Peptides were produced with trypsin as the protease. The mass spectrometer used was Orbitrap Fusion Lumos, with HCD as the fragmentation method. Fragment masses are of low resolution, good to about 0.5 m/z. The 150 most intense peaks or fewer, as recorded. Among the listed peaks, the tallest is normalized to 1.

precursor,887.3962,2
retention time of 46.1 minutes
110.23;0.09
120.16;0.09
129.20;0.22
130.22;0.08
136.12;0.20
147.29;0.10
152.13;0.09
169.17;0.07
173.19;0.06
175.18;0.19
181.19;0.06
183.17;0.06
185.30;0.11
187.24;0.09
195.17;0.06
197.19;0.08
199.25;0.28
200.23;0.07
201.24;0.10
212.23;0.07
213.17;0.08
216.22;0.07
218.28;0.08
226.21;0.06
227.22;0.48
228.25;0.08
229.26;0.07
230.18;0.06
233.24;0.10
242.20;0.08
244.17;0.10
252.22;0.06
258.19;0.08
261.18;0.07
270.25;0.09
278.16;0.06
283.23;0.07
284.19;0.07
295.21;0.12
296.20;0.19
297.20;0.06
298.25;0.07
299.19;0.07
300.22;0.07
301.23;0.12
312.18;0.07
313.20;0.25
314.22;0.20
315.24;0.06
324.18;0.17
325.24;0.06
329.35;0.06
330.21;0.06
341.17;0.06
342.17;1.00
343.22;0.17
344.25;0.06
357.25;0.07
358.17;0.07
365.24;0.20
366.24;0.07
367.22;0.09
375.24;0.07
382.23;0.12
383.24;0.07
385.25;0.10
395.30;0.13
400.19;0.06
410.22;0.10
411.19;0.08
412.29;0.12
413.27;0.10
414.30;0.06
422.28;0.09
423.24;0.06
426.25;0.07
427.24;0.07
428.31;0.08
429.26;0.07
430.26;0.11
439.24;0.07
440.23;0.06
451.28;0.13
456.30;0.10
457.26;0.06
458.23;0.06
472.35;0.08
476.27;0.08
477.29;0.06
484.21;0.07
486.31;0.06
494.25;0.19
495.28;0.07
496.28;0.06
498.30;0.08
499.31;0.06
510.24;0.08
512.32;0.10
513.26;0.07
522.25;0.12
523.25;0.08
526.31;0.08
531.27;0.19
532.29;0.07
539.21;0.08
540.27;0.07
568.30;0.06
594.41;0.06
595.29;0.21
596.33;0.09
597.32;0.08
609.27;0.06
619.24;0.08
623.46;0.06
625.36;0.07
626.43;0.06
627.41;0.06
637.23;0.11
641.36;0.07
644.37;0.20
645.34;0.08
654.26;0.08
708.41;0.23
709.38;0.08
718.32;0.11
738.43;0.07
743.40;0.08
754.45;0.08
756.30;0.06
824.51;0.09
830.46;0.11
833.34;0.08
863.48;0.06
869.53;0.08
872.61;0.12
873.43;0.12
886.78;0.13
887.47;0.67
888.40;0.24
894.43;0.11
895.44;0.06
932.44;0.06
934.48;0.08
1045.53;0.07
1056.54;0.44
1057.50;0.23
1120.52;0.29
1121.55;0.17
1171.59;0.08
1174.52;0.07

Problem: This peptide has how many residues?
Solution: The peptide is 16 residues long.

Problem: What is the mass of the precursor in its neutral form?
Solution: In daltons, 1772.778, from (m/z − 1.00728) × 2.

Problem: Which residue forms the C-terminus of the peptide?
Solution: K, lysine.

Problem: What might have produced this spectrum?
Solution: (pyro)-QSNPEDPESVLTEM(ox)AK
Certainty: 0.99

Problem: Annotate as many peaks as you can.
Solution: y1-18 = 129.20 | y1 = 147.29 | b2-18 = 181.19 | b2 = 199.25 | y2 = 218.28 | b3-18 = 295.21 | b3-17 = 296.20 | b3 = 313.20 | y3 = 365.24 | y3 iso1 = 366.24 | a4 = 382.23 | b4 = 410.22 | y4-18 = 476.27 | y4 = 494.25 | y4 iso1 = 495.28 | y9^2 = 512.32 | b5-17 = 522.25 | b5 = 539.21 | y5 = 595.29 | y5 iso1 = 596.33 | b6-17 = 637.23 | b6 = 654.26 | y6 = 708.41 | y6 iso1 = 709.38 | y8 = 894.43 | y8 iso1 = 895.44 | y10 = 1120.52 | y10 iso1 = 1121.55

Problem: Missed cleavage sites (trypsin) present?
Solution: None present.